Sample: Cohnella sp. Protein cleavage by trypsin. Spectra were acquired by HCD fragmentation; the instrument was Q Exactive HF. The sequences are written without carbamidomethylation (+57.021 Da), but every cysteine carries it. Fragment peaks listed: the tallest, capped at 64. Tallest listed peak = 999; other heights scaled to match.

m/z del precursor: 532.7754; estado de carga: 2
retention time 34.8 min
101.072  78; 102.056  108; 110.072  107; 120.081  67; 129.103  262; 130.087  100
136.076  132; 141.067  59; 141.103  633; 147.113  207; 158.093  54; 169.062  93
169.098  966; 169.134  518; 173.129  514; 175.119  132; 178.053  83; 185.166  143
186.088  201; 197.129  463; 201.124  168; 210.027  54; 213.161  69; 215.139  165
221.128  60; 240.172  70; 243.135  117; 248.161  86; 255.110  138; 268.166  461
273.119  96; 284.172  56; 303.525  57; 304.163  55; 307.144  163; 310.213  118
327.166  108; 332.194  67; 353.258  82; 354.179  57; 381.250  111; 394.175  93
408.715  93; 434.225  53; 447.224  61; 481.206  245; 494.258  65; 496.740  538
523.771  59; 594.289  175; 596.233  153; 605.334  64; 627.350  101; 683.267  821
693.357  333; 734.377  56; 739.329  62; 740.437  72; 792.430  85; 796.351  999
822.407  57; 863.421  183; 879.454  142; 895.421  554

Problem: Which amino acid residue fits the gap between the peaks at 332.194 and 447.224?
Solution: Gap of 115.030 observed, consistent with residue mass 115.027 for aspartate (D).

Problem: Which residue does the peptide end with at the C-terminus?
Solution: That is lysine (K).

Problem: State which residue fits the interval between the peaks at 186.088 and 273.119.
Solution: A gap of 87.031 fits serine (S), residue mass 87.032.

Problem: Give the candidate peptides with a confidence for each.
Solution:
  ANSVVFDNAK (prob. 0.99)

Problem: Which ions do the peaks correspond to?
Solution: 120.081 imm. F, 129.103 y1-H2O, 130.087 y1-NH3, 147.113 y1, 158.093 a2, 169.062 b2-NH3, 186.088 b2, 201.124 y2-NH3, 255.110 b3-H2O, 273.119 b3, 332.194 y3, 354.179 b4-H2O, 447.224 y4, 523.771 prec-H2O++, 594.289 y5, 693.357 y6, 792.430 y7, 879.454 y8